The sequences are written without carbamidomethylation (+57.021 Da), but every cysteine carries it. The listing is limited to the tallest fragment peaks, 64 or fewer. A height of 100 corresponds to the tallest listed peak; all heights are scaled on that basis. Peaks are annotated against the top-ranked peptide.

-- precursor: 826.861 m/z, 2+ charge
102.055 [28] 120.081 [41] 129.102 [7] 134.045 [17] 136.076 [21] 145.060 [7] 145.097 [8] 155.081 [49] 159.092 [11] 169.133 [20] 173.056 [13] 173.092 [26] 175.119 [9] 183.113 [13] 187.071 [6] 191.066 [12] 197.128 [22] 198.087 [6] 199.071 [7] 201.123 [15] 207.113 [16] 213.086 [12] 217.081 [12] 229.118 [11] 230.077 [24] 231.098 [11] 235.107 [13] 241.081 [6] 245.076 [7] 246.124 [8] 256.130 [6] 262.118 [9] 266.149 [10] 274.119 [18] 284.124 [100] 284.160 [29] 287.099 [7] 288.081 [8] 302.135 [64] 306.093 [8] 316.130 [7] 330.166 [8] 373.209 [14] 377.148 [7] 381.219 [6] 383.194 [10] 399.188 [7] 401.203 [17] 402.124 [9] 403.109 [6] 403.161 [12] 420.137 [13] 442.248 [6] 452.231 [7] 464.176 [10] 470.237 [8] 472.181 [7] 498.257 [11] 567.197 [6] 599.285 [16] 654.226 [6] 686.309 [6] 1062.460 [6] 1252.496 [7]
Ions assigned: b3-H2O at 284.12; b3 at 302.14; b2-H2O at 155.08; imm. F at 120.08; internal PVS at 284.16; imm. E at 102.06; b2 at 173.09; internal NN[Deamidated] at 230.08; internal VP at 197.13; internal VP-CO at 169.13; internal SW at 274.12; y1 at 134.05; b4 at 401.20; internal SF-CO at 207.11; internal PVSWE at 599.29; internal EV-CO at 201.12; a4 at 373.21; y2-H2O at 173.06; y4 at 420.14; internal SF at 235.11; internal TE-H2O at 213.09; internal SWE at 403.16; y2 at 191.07; internal ES at 217.08; b5 at 498.26; internal TE at 231.10; internal EV at 229.12; imm. W at 159.09; b4-H2O at 383.19; internal PVS-H2O at 266.15; internal SFNN[Deamidated] at 464.18; y4-H2O at 402.12; internal FN at 262.12; y3-H2O at 288.08; y3 at 306.09; internal PVSW at 470.24; internal SW-CO at 246.12; a2 at 145.10; internal TEV at 330.17; y11 at 1252.50; internal WE at 316.13; internal FNN[Deamidated] at 377.15; internal ES-H2O at 199.07; internal NN[Deamidated]G at 287.10; y5 at 567.20; internal PVSWES at 686.31; y4-NH3 at 403.11
Match: ATEVPVSWESFNN[Deamidated]GD 0.90 or ATEVPVSWESFN[Deamidated]NGD 0.05
Modifications: deamidation on N13
Molecular formula: C72H101N17O28
Calculated mass: 1651.7002 Da
Taxon: Homo sapiens
Neutral mass: 1651.707 Da
Order not shown by the fragments: A1-T2, V6-S10

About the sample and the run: Material from Homo sapiens was analysed. The sample: material: breast tumour tissue (FFPE) spiked with super-SILAC mix. Peptide fragmentation: HCD.